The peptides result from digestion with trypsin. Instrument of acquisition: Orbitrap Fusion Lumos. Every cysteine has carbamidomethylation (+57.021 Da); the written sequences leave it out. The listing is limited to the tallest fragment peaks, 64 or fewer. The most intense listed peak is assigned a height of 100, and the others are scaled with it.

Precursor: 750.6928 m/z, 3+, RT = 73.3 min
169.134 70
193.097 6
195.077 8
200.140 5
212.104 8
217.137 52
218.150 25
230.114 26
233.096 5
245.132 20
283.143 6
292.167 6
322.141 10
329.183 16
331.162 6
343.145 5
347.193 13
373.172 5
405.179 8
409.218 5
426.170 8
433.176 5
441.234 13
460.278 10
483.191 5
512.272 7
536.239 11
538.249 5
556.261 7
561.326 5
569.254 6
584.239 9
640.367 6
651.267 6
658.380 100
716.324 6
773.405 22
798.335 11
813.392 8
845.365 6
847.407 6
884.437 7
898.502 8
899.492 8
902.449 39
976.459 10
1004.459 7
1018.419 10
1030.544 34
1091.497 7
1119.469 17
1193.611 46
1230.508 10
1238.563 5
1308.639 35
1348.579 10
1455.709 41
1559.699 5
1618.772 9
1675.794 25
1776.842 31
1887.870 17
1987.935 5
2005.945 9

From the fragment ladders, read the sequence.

The precursor sits at m/z 750.6928 with charge 3+, so the neutral mass is 2249.057 Da.

Stepping through the y ions from the C-terminus, beginning from water plus a proton (19.018):
y2 218.150: +199.132 = a gap that may be A + K (this step gives no order)
y3 347.193: +129.043 = E
y4 460.278: +113.085 = L/I
y5 561.326: +101.048 = T
y6 658.380: +97.054 = P
y7 773.405: +115.025 = D
y8 902.449: +129.044 = E
y9 1030.544: +128.095 = K
y10 1193.611: +163.067 = Y
y11 1308.639: +115.028 = D
y12 1455.709: +147.070 = F
y13 1618.772: +163.063 = Y
y14 1675.794: +57.022 = G
y15 1776.842: +101.048 = T
y17 2005.945: +229.103 = a gap that may be Q + T (this step gives no order)
How far from the last y ion to MH+? 244.12 = a gap that may be F + P, or L/I + M (this step gives no order)

What the steps support is [244.12 Da][229.103 Da]TGYFDYKEDPTLE[199.132 Da]; they leave the rest open. Any L could be I.

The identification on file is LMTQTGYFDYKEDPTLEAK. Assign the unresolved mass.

Gap 244.12 -> LM (244.125)
Gap 229.103 -> TQ (229.106)
Gap 199.132 -> AK (199.132)
The whole peptide comes to 2249.056 Da, against 2249.057 measured.

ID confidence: confident
Fragment ions: 218.150 y2; 347.193 y3; 460.278 y4; 561.326 y5; 658.380 y6; 773.405 y7; 902.449 y8; 1030.544 y9; 1193.611 y10; 1308.639 y11; 1455.709 y12; 1618.772 y13; 1675.794 y14; 1776.842 y15; 2005.945 y17; 245.132 b2; 200.140 y2-18; 329.183 y3-18; 640.367 y6-18; 884.437 y8-18; 1887.870 y16-17; 1987.935 y17-18; 217.137 a2; 212.104 internal-TQ-18; 230.114 internal-TQ; 233.096 internal-MT; 292.167 internal-YK; 322.141 internal-TGY; 331.162 internal-TQT; 373.172 internal-KED; 426.170 internal-YFD; 441.234 internal-PTLE; 483.191 internal-GYFD; 512.272 internal-PTLEA; 536.239 internal-DYKE